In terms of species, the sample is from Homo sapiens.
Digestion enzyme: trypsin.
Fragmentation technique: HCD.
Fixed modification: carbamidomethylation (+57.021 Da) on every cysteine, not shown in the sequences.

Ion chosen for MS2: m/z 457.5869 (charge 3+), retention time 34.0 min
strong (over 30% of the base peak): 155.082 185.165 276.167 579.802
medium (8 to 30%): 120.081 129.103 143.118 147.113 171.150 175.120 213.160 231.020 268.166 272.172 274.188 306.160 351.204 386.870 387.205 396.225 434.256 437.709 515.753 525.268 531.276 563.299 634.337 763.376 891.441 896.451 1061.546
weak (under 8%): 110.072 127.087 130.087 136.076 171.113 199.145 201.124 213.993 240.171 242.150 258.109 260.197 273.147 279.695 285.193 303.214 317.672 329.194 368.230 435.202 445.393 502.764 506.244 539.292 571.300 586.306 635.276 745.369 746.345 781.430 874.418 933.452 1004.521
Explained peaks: 147.113 [y1 +K], 303.214 [y2 +R], 434.256 [y3 +M], 563.299 [y4 +E], 634.337 [y5 +A], 317.672 [y5^2], 763.376 [y6 +E], 891.441 [y7 +Q], 1004.521 [y8 +L], 502.764 [y8^2], 1061.546 [y9 +G], 531.276 [y9^2], 579.802 [y10^2 +P], 386.870 [y10^3], 213.160 [b2 +LV], 129.103 [y1-H2O], 130.087 [y1-NH3], 273.147 [y4-H2O^2], 745.369 [y6-H2O], 874.418 [y7-NH3], 437.709 [y7-NH3^2], 185.165 [a2], 127.087 [int(PG-CO)], 143.118 [int(GL-CO)], 155.082 [int(PG)], 171.113 [int(GL)], 242.150 [int(LQ)], 258.109 [int(QE)], 268.166 [int(PGL)], 396.225 [int(PGLQ)], 525.268 [int(PGLQE)], 387.205 [y10^3 isotope]
Putative peptide: LVPGLQEAEMRK
Posterior probability: 99%
Mods: none
Elemental formula: C59H103N17O18S
Error: +0.1 ppm
Explained intensity: 64%
Bond coverage: 10 of 11
Taxon: Homo sapiens
Neutral mass: 1369.739 Da